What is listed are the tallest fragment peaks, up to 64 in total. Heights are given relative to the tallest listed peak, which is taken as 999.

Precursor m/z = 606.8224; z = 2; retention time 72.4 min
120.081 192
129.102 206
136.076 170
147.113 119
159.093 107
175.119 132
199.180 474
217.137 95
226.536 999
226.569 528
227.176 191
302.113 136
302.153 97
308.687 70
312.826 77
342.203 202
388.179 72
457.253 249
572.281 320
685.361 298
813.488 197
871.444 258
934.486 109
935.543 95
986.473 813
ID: LIDWLDANPR, almost certain
Mods: none; Elemental formula: C55H85N15O16; Theoretical neutral mass: 1211.6299 Da; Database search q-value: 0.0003; Protein match: Nucleoporin Nup186/Nup192/Nup205 (FOMPIDRAFT_1019944, S8EYE5); Location: 250-259; Observed mass: 1211.630 Da; Order taken from the database: A7-P9
Marked peaks: y8 986.47, a2 199.18, y5 572.28, y6 685.36, y7 871.44, y4 457.25, b3 342.20, b2 227.18, internal DW 302.11, y1 175.12, imm(W) 159.09

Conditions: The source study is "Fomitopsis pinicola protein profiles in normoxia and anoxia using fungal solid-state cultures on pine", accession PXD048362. Species: Fomitopsis pinicola. Protein digestion was performed with trypsin. These spectra were measured on Orbitrap Exploris 480.